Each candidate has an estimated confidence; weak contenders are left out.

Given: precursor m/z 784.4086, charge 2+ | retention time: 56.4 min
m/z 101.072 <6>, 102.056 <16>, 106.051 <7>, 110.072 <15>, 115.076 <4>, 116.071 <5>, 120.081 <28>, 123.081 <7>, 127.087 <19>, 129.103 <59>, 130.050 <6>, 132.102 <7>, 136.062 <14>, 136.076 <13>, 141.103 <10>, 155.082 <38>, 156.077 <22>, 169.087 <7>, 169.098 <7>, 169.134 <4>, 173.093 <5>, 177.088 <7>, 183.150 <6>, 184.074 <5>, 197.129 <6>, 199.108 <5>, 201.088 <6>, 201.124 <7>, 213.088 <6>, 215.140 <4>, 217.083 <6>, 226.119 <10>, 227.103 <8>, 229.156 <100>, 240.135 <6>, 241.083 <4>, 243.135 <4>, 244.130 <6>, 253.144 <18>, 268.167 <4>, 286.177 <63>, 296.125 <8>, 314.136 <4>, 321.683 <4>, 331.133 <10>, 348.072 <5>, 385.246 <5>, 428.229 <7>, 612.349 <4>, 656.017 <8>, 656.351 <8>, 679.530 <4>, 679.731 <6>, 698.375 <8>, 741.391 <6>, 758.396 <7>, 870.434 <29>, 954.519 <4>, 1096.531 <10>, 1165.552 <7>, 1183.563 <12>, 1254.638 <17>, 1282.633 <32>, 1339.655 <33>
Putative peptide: RVGGLEEEPESVGPL
Reliability: 0.99
Elemental formula: C67H110N18O25 | Calculated monoisotopic mass: 1566.7890 Da | Precursor error: +8.7 ppm | Intensity explained: 46% | Backbone bonds with an ion: 8 of 14
Labelled peaks: 102.06: imm E | 132.10: y1 | 226.12: int SVG-H2O | 229.16: y2 | 244.13: int SVG | 268.17: y3-H2O | 286.18: y3 | 296.13: int PES-H2O | 314.14: int PES | 385.25: y4 | 612.35: b6 | 698.38: y7 | 741.39: b7 | 870.43: b8 | 1096.53: b10 | 1165.55: b11-H2O | 1183.56: b11 | 1254.64: a12 | 1282.63: b12 | 1339.66: b13

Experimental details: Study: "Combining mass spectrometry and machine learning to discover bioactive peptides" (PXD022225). The analysed material came from Mus musculus. Heat-stabilized tissue extracted with 0.5% acetic acid or 6 M urea, 10 kDa MWCO filtration, C8 StageTips, no reduction/alkylation; nano-LC C18 160 min gradient on Q Exactive/QE HF, top6 HCD DDA. Sample preparation did not include digestion with a protease. Fragmentation | HCD.